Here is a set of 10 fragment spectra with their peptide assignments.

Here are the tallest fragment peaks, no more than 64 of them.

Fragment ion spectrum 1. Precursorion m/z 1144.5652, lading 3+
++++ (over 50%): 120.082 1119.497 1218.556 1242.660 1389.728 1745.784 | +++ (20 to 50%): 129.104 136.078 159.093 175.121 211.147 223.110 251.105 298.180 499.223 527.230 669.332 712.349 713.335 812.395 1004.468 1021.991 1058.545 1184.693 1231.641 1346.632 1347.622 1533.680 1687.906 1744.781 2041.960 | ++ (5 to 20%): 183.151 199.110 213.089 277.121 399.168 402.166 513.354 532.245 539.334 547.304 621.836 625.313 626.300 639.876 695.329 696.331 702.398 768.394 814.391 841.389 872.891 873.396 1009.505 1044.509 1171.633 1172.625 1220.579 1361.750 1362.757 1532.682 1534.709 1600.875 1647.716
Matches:
1) GVWVFRGQELAFPLSPDWQVDYESYTWR (very likely)
Calculated monoisotopic mass: 3430.6411 Da
Mass error: +9.5 ppm
Protein's organism: Homo sapiens
Stretches of unproven order: G1-L10, A11-F12, P13-L14, W18-Q19, Y25-W27
Fragment assignments: immonium F (120.082) | a2 (129.104) | immonium Y (136.078) | immonium W (159.093) | y1 (175.121) | int(PLS) (298.180) | int(PDW) (399.168) | int(PDWQ) (527.230) | y4 (625.313) | int(PDWQV) (626.300) | y5-17 (695.329) | y5 (712.349) | y6 (841.389) | y13^2 (872.891) | y13^2 iso1 (873.396) | y7 (1004.468) | y8 (1119.497) | b10 (1172.625) | y9 (1218.556) | y11 (1532.682) | y11 iso1 (1533.680) | b14 (1600.875) | y12 (1647.716) | b15 (1687.906) | y13 (1744.781) | y13 iso1 (1745.784) | y16 (2041.960)

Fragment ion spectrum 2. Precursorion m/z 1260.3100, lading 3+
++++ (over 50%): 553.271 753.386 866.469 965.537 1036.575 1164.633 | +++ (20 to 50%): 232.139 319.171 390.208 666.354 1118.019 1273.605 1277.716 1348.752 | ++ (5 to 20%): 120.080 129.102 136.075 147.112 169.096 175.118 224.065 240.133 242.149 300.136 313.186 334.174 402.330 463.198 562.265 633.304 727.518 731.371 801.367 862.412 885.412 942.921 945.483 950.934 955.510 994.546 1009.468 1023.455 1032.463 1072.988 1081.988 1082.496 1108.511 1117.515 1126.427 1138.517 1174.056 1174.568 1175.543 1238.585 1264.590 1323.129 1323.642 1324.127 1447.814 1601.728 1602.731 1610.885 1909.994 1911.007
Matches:
1) NREKMTQIMFETFNVPAMYVAIQAVLSLYASGR (near certain)
Calculated monoisotopic mass: 3777.9045 Da
Mass error: +1.0 ppm
Stretches of unproven order: N1-V15, P16-M18
Fragment assignments: immonium F (120.080) | immonium Y (136.075) | int(PA) (169.096) | y1 (175.118) | y2 (232.139) | int(QI) (242.149) | int(PAM) (300.136) | int(AIQ) (313.186) | y3 (319.171) | int(YVA) (334.174) | y4 (390.208) | int(PAMY) (463.198) | y5 (553.271) | int(PAMYV) (562.265) | int(PAMYVA) (633.304) | y6 (666.354) | y7 (753.386) | y8 (866.469) | y18^2 (955.510) | y9 (965.537) | y10 (1036.575) | y11 (1164.633) | y12 (1277.716) | y13 (1348.752) | y14 (1447.814) | y15 (1610.885)

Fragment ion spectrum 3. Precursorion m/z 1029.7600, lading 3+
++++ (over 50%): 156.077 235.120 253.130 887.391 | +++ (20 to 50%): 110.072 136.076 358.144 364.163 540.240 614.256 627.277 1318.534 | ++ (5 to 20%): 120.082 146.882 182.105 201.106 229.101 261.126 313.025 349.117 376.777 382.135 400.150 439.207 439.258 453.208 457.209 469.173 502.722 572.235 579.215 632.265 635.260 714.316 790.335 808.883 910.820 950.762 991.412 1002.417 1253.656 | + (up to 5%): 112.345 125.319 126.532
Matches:
1) QGSGSSQPMEVQEGYGFGSGDDPYSSAEPH (very likely)
Calculated monoisotopic mass: 3086.2472 Da
Mass error: +3.6 ppm
Protein's organism: Homo sapiens
Stretches of unproven order: Q1-Q7, P8-F17, G18-D21, A27-E28
Fragment assignments: immonium H (110.072) | immonium F (120.082) | immonium Y (136.076) | y1 (156.077) | int(PM-28) (201.106) | int(PM) (229.101) | y2-18 (235.120) | y2 (253.130) | int(PY) (261.126) | int(PME) (358.144) | y3-18 (364.163) | b5-17 (400.150) | y4 (453.208) | int(PMEV) (457.209) | y5 (540.240) | b7-18 (614.256) | y6 (627.277) | b7 (632.265) | int(PMEVQE) (714.316) | y7 (790.335) | y8 (887.391) | y9 (1002.417) | y13 (1318.534)

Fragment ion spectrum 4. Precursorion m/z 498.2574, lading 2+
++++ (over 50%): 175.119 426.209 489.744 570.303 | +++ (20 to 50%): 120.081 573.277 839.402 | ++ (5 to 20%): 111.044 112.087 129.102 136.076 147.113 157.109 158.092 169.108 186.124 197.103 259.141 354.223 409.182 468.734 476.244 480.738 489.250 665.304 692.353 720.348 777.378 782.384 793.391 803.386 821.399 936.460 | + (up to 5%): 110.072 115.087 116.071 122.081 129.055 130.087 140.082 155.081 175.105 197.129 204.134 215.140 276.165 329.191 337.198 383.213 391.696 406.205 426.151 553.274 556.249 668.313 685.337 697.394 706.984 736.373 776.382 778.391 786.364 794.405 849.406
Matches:
1) RGPDFFTR (near certain)
Calculated monoisotopic mass: 994.4985 Da
Mass error: +1.8 ppm
Protein's organism: Homo sapiens
Stretches of unproven order: none
Fragment assignments: immonium R-17 (112.087) | immonium F (120.081) | int(GP) (155.081) | y1-18 (157.109) | y1-17 (158.092) | y1 (175.119) | b2-17 (197.103) | y2-17 (259.141) | y2 (276.165) | y6^2 (391.696) | y3-17 (406.205) | b4-17 (409.182) | b4 (426.209) | prec-18^2 (489.250) | prec-17^2 (489.744) | y4-17 (553.274) | b5-17 (556.249) | y4 (570.303) | b5 (573.277) | y5-17 (668.313) | y5 (685.337) | a6 (692.353) | b6 (720.348) | y6 (782.384) | b7-18 (803.386) | b7 (821.399) | y7 (839.402)

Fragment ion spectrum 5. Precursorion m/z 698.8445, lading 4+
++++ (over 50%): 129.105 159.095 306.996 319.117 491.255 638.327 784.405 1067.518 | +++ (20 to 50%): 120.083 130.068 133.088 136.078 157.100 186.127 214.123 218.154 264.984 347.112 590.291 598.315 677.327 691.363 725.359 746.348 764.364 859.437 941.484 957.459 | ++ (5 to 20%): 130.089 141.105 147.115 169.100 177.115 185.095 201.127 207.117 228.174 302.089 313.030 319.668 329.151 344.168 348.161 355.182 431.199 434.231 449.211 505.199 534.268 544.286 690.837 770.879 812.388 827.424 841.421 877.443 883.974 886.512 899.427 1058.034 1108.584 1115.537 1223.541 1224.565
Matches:
1) GKSPYTLDSLYWSVKPASSSFGSEAK (very likely)
Calculated monoisotopic mass: 2791.3705 Da
Mass error: -7.7 ppm
Protein's organism: Homo sapiens
Stretches of unproven order: G1-K2, S3-Y11, S13-V14, P16-A17, S23-E24
Fragment assignments: immonium F (120.083) | y1-18 (129.105) | y1-17 (130.089) | immonium Y (136.078) | y1 (147.115) | immonium W (159.095) | b2-17 (169.100) | b2 (186.127) | y2-17 (201.127) | y2 (218.154) | y6^2 (319.668) | int(SPY) (348.161) | y4 (434.231) | int(SPYT) (449.211) | y5 (491.255) | y11^2 (534.268) | int(PYTLD) (590.291) | y12^2 (598.315) | y6 (638.327) | int(PYTLDS) (677.327) | y14^2 (691.363) | y7 (725.359) | y15^2 (784.405) | y8 (812.388) | y9 (899.427) | y11 (1067.518)

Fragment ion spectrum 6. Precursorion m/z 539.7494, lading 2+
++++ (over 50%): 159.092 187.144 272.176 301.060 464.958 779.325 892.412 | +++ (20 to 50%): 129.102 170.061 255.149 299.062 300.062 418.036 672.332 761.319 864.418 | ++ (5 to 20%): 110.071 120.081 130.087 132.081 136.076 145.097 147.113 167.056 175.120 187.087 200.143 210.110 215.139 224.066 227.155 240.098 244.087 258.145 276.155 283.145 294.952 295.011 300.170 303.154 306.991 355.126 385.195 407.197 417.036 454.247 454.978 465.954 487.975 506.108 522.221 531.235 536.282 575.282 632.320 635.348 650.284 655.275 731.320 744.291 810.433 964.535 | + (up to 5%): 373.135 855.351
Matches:
1) WIEQDMEK (near certain)
Calculated monoisotopic mass: 1077.4801 Da
Mass error: +3.8 ppm
Protein's organism: Homo sapiens
Stretches of unproven order: none
Fragment assignments: y1-18 (129.102) | y1-17 (130.087) | y1 (147.113) | immonium W (159.092) | y2-18 (258.145) | a2 (272.176) | y2 (276.155) | b2 (300.170) | int(EQD-18) (355.126) | int(EQD) (373.135) | y3 (407.197) | y4 (522.221) | prec-17^2 (531.235) | y5 (650.284) | b5-17 (655.275) | y6-18 (761.319) | y6 (779.325) | y7 (892.412)

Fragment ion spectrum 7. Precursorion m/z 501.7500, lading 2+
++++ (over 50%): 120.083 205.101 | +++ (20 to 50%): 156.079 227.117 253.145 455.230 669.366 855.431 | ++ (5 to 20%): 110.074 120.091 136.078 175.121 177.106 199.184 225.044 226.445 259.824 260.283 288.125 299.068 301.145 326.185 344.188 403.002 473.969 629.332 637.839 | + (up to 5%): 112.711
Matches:
1) FGETIEVAH (near certain)
Calculated monoisotopic mass: 1001.4818 Da
Mass error: +3.6 ppm
Protein's organism: Homo sapiens
Stretches of unproven order: T4-I5
Fragment assignments: immonium H (110.074) | immonium F (120.083) | y1 (156.079) | a2 (177.106) | b2 (205.101) | y2 (227.117) | int(GET) (288.125) | y3 (326.185) | int(ETI) (344.188) | y4 (455.230) | y6 (669.366) | y8 (855.431)

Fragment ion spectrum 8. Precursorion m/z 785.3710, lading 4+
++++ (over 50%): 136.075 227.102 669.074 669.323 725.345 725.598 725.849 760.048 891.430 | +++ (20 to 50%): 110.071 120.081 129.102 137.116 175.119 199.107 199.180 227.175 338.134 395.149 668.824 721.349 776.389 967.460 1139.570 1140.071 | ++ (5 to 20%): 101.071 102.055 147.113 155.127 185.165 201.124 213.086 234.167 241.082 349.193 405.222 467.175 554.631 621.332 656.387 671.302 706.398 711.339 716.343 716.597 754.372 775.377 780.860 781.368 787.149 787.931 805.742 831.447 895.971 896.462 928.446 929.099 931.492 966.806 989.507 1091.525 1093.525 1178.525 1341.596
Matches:
1) [-17.0265]-QEPEPC[+57.0215]HPGFDAESYTFTVPRRHLER (very likely)
Calculated monoisotopic mass: 3137.4414 Da
Mass error: +4.3 ppm
Protein's organism: Homo sapiens
Stretches of unproven order: Q1-E2, P5-C6, P8-D11, T16-E25
Fragment assignments: immonium Q (101.071) | immonium E (102.055) | immonium H (110.071) | immonium F (120.081) | immonium Y (136.075) | y1 (175.119) | a2 (213.086) | b2 (241.082) | b3 (338.134) | int(PC[+57.0215]H) (395.149) | b4 (467.175) | y13^3 (554.631) | y15^3 (621.332) | y11^2 (706.398) | y24^4 (725.345) | y24^4 iso1 (725.598) | y24^4 iso2 (725.849) | y19^3 (760.048) | prec-18^4 (780.860) | y12^2 (787.931) | y20^3 (805.742) | y13^2 (831.447) | y22^3 (891.430) | y14^2 (895.971) | y15^2 (931.492) | y19^2 (1139.570) | y19^2 iso1 (1140.071)

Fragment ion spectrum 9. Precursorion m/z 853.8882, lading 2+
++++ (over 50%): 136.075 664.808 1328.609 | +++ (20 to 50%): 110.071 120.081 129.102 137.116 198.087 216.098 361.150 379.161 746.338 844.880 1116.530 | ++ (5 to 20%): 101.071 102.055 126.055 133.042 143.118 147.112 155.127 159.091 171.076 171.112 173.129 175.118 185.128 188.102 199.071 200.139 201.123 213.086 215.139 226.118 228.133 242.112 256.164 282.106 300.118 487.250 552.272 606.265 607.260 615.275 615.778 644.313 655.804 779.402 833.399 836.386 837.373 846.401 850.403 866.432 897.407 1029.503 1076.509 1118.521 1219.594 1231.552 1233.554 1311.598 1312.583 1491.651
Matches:
1) QSYPN[+0.9840]SYSLNRYDV (near certain)
Calculated monoisotopic mass: 1705.7584 Da
Mass error: +2.0 ppm
Protein's organism: Homo sapiens
Stretches of unproven order: Q1-S2, L9-N10, Y12-V14
Fragment assignments: a1 (101.071) | immonium Y (136.075) | int(SL-28) (173.129) | a2 (188.102) | b2-18 (198.087) | b2-17 (199.071) | int(LN-28) (200.139) | int(SL) (201.123) | int(PN[+0.9840]) (213.086) | b2 (216.098) | int(LN) (228.133) | int(PN[+0.9840]S-18) (282.106) | int(PN[+0.9840]S) (300.118) | b3-18 (361.150) | b3 (379.161) | y4 (552.272) | y11-18^2 (655.804) | y11^2 (664.808) | y12^2 (746.338) | y6 (779.402) | prec-18^2 (844.880) | y7 (866.432) | y8 (1029.503) | y9 (1116.530) | y10 (1231.552) | b11 (1311.598) | y11 (1328.609)

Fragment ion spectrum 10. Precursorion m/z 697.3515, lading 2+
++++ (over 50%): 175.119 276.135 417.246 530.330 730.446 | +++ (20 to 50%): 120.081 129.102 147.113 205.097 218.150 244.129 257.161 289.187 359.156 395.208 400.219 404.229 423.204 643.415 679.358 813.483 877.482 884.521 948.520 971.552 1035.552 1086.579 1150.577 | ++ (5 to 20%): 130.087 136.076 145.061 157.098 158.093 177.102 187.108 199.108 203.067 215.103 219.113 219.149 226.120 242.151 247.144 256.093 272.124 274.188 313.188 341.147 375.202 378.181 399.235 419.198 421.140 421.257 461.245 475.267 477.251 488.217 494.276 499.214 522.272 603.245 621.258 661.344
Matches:
1) SGVDSAM[+15.9949]SLIQAAK (near certain)
Calculated monoisotopic mass: 1392.6919 Da
Mass error: -2.5 ppm
Protein's organism: Homo sapiens
Stretches of unproven order: S1-G2
Fragment assignments: y1-18 (129.102) | y1-17 (130.087) | b2 (145.061) | y1 (147.113) | y2 (218.150) | b3-18 (226.120) | b3 (244.129) | int(GVD) (272.124) | y3 (289.187) | int(IQA) (313.188) | b4-18 (341.147) | b4 (359.156) | y4-18 (399.235) | y4-17 (400.219) | y4 (417.246) | int(AM[+15.9949]SL) (419.198) | int(DSAM[+15.9949]) (421.140) | int(M[+15.9949]SLI) (461.245) | b6-18 (499.214) | y5 (530.330) | y6 (643.415) | y7 (730.446) | y8-64 (813.483) | y8 (877.482) | y9-64 (884.521) | y9 (948.520) | y10-64 (971.552) | y10 (1035.552) | y11-64 (1086.579) | y11 (1150.577)

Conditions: Species: Homo sapiens. Ions fragmented via HCD.